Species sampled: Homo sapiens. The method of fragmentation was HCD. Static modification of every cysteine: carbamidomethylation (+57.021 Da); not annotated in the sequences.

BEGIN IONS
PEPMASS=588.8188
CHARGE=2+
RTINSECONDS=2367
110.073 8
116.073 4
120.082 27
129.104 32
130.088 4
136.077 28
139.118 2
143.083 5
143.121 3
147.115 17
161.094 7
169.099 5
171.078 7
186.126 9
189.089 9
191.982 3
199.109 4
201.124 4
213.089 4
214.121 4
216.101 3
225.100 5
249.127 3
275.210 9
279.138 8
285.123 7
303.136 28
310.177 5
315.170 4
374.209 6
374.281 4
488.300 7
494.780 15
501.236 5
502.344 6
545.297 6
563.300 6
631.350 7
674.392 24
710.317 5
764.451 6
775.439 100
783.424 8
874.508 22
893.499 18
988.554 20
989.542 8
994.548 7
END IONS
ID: STNVTGDQVKK
ID confidence: very high
Mass error: +7.2 ppm
Matched intensity: 63%
Protein match: Fructose-1,6-bisphosphatase 1 (FBP1, P09467)
Protein positions: 63-73
Taxon: Homo sapiens
Observed mass: 1175.623 Da
Assigned peaks: y1 at 147.115; y2 at 275.210; y3 at 374.281; y4 at 502.344; y6 at 674.392; y7 at 775.439; y8 at 874.508; y9 at 988.554; y9++ at 494.780; b2 at 189.089; b3 at 303.136; y1-H2O at 129.104; y1-NH3 at 130.088; b2-H2O at 171.078; b3-H2O at 285.123; a2 at 161.094; int NV-CO at 186.126; int VT at 201.124; int NV at 214.121; int TN at 216.101; int TNV at 315.170